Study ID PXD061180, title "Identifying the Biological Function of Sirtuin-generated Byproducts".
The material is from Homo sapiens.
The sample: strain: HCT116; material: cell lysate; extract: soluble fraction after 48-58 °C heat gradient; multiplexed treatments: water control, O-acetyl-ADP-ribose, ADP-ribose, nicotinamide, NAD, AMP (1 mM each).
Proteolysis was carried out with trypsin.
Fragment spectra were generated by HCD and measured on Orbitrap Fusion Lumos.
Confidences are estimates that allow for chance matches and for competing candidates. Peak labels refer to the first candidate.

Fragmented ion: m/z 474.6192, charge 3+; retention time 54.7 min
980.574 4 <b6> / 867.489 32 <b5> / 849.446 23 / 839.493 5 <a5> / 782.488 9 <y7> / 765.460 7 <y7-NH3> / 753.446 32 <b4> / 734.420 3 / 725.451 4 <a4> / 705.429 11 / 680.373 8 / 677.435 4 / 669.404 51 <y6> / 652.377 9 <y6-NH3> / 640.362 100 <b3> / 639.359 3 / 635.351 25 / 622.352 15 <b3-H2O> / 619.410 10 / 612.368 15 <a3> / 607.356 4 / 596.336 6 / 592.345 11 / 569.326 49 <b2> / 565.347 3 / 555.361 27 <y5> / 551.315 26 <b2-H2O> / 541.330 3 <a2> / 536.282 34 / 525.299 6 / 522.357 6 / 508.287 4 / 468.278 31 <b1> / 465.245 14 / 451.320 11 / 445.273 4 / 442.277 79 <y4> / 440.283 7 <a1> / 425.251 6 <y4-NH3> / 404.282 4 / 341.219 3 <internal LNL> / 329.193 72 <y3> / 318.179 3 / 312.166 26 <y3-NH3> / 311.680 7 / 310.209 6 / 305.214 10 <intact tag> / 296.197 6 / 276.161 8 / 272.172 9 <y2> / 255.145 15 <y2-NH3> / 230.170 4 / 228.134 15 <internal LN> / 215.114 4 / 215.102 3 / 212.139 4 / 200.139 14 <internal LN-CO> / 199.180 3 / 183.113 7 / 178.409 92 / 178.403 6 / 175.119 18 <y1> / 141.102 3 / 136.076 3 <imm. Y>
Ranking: {"(+304.21)-YTALNLIGPR": "99%"}
Calculated monoisotopic mass: 1420.8363 Da; Intensity explained: 67%; Protein match: Pyruvate dehydrogenase phosphatase regulatory subunit, mitochondrial (PDPR, Q8NCN5); Protein's organism: Homo sapiens; Precursor neutral mass: 1420.836 Da; Order not shown by the fragments: none